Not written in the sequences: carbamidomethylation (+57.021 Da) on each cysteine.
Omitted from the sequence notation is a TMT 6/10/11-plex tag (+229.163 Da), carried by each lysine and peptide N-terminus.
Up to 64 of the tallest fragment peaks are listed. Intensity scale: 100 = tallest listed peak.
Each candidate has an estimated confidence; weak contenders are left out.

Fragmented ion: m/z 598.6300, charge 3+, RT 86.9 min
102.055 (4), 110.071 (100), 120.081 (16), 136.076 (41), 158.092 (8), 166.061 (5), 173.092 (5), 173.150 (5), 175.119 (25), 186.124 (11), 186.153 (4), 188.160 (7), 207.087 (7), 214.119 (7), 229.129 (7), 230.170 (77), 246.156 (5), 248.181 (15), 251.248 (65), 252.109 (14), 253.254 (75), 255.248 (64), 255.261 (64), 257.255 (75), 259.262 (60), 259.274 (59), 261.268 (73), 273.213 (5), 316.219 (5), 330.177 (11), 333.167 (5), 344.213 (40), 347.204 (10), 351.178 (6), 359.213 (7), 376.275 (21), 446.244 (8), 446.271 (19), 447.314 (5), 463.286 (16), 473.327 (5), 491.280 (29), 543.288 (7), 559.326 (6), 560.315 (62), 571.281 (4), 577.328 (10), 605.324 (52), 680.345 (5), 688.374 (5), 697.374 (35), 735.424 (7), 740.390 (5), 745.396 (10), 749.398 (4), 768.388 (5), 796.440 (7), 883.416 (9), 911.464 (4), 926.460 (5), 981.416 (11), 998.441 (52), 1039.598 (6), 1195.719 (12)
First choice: NFNYDDVHNVTAR 99%
PTMs: only the fixed ones | Elemental formula: C75[13C]4H117N22[15N]O25 | Calculated mass: 1792.8696 Da | Intensity explained: 51% | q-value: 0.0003 | Residues whose order the peaks leave open: none
Marked peaks: 110.071 is immonium H, 120.081 is immonium F, 136.076 is immonium Y, 158.092 is y1-NH3, 173.092 is int(TA), 175.119 is y1, 186.124 is int(NV-CO), 214.119 is int(NV), 229.129 is y2-NH3, 230.170 is tag ion, 246.156 is y2, 252.109 is int(HN), 316.219 is a1, 330.177 is y3-NH3, 344.213 is b1, 347.204 is y3, 351.178 is int(VHN), 446.271 is y4, 463.286 is a2, 491.280 is b2, 543.288 is y5-NH3, 560.315 is y5, 577.328 is a3, 605.324 is b3, 680.345 is y6-NH3, 697.374 is y6, 740.390 is a4, 768.388 is b4, 796.440 is y7, 883.416 is b5, 911.464 is y8, 981.416 is b6-NH3, 998.441 is b6

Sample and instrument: The sample under study is from Mytilus galloprovincialis. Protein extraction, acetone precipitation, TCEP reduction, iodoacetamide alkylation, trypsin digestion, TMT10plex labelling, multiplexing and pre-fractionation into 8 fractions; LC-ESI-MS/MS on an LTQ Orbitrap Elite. Sample details: material: oocytes; multiplexed conditions: seawater control, DMSO 1.5 M, ethylene glycol 1.5 M, each cryoprotectant with flash freezing or monitored slow freezing; fraction: 4. Proteolysis: trypsin. Recorded on LTQ Orbitrap Elite.